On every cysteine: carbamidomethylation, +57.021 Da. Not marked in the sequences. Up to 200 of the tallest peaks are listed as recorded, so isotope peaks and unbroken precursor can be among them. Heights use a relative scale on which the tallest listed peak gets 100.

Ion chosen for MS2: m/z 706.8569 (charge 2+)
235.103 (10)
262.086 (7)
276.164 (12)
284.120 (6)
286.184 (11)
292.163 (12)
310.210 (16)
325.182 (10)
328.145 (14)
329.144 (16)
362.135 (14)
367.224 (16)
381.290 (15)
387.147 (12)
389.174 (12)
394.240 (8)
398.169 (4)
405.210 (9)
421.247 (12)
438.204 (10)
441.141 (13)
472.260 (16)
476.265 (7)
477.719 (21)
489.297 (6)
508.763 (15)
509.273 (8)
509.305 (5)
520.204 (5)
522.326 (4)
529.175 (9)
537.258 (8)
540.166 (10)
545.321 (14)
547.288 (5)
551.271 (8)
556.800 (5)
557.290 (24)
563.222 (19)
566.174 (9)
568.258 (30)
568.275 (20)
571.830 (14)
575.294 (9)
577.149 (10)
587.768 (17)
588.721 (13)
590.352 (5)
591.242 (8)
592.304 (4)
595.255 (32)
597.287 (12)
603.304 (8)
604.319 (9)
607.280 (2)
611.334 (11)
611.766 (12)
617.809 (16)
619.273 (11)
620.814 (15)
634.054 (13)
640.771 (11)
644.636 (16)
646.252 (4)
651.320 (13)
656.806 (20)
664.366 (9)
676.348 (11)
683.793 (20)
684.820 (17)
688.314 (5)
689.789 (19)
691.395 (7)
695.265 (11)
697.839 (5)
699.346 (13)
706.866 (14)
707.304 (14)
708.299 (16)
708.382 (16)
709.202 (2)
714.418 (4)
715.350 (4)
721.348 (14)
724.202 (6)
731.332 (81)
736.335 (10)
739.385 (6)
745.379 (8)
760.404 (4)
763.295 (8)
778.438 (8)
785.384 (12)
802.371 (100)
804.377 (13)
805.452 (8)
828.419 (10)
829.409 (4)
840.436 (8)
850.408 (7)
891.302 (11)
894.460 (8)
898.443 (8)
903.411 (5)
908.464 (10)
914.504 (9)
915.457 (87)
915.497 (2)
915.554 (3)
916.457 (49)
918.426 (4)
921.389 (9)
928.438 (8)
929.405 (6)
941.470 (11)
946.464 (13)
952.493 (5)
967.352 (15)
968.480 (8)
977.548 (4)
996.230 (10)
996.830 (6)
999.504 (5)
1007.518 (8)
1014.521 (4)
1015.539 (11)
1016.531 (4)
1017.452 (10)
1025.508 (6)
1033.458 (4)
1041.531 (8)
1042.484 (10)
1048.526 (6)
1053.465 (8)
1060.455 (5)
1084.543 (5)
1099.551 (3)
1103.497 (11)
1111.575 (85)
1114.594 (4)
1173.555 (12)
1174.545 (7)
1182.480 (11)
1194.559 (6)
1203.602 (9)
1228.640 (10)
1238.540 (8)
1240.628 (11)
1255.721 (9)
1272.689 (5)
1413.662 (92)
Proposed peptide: ATEPVIAYYETR
P(correct): 99%
Molecular formula: C64H97N15O21
Monoisotopic mass: 1411.6983 Da
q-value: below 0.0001
From protein: Adenylate kinase isoenzyme 1 (ak1, P12115)
Position in protein: 156-167
Measured neutral mass: 1411.699 Da
Residues whose order the peaks leave open: A1-T2, T11-R12
Fragment ions:
y2 276.164
b3-H2O 284.120
int. PVI 310.210
int. AYY 398.169
y3 405.210
y9-H2O++ 547.288
y4 568.275
b6 611.334
y10++ 620.814
b7-H2O 664.366
parent-H2O++ 697.839
y5 731.332
y6 802.371
y7-NH3 898.443
y7 915.457
y7 isotope 916.457
y8 1014.521
y9 1111.575
y10 1240.628

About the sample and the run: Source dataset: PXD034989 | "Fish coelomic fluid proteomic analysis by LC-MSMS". The protein sample was treated with trypsin for digestion. MS used: timsTOF Pro.